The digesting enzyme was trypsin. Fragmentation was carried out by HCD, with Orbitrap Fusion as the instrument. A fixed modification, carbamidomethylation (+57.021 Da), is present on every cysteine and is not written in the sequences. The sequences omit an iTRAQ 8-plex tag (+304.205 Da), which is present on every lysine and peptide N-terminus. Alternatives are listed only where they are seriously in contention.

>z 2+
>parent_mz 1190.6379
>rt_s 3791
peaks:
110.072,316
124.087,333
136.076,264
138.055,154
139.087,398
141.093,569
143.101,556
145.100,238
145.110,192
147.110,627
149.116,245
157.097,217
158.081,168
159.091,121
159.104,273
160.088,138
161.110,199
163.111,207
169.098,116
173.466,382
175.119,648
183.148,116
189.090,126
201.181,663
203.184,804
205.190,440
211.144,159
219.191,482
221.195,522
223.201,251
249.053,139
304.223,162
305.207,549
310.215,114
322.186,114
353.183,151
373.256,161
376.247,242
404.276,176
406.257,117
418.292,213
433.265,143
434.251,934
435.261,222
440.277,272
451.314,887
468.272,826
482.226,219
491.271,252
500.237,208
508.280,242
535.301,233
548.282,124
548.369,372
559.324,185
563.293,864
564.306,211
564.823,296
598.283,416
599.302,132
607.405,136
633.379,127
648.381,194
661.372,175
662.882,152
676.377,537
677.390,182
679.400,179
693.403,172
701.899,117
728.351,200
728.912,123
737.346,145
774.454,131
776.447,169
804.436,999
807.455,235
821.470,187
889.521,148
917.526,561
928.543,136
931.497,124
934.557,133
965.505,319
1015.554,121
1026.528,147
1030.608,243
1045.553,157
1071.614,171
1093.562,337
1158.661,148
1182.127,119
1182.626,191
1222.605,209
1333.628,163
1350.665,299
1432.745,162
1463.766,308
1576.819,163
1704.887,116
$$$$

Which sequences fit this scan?
1. EELQLLQEQGSYVGEVVR: near certain

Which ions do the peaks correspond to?
  136.076 Y immonium
  175.119 y1+
  373.256 y3+
  406.257 a1+
  434.251 b1+
  535.301 a2+
  559.324 y5+
  563.293 b2+
  648.381 a3+
  676.377 b3+
  776.447 a4+
  804.436 b4+
  917.526 b5+
  965.505 y9+
  1030.608 b6+
  1093.562 y10+
  1158.661 b7+
  1182.127 prec-NH3++
  1182.626 prec-NH3++ isotope
  1222.605 y11+
  1333.628 y12-NH3+
  1350.665 y12+
  1463.766 y13+
  1576.819 y14+
  1704.887 y15+

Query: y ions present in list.
y1, y3, y5, y9, y10, y11, y12, y13, y14 and y15.

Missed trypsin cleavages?
No missed cleavages.